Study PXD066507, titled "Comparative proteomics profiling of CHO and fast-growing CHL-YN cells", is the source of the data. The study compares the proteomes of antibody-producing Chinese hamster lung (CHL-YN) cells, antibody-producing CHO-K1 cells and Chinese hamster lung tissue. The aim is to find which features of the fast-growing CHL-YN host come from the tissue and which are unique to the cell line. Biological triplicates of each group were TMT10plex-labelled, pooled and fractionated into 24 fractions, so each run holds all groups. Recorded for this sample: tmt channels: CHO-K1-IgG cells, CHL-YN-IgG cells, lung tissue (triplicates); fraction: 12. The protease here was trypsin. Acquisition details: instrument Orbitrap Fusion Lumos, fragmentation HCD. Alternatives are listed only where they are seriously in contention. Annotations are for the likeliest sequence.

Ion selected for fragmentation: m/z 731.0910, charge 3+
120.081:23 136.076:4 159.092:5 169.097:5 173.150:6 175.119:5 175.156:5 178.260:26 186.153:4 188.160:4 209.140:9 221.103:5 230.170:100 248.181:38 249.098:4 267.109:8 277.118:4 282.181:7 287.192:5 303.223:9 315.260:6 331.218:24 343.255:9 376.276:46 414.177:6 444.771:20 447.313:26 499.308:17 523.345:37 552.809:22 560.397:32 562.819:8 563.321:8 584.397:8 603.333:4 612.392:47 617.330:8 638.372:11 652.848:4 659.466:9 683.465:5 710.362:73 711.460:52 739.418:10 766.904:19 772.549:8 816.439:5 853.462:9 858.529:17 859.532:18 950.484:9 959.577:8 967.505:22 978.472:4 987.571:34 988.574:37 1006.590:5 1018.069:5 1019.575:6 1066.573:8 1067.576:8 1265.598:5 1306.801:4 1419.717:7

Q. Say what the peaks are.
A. y(1) +K[TMT6plex] = 376.276; y(2) +A = 447.313; y(3) +L = 560.397; y(4) +V = 659.466; y(5) +L = 772.549; b(3)++ +[TMT6plex]-WK[TMT6plex]D = 444.771; b(5)++ +TD = 552.809; b(6)++ +E = 617.330; b(7)++ +A = 652.848; b(8) +D = 1419.717; b(8)++ = 710.362; b(9)++ +L = 766.904; b(10)++ +V = 816.439; W immonium = 159.092; intact tag = 230.170

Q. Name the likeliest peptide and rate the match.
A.
  [TMT6plex]-WK[TMT6plex]DTDEADLVLAK[TMT6plex] | very high
Probably mixed in: [TMT6plex]-TPALVFEHVNNTDFK[TMT6plex] (3+), giving b(3) = 499.308; y(2) = 523.345; b(4) = 612.392; y(3) = 638.372; b(5) = 711.460; y(4) = 739.418; y(5) = 853.462; b(6) = 858.529; y(6) = 967.505; b(7) = 987.571; y(7) = 1066.573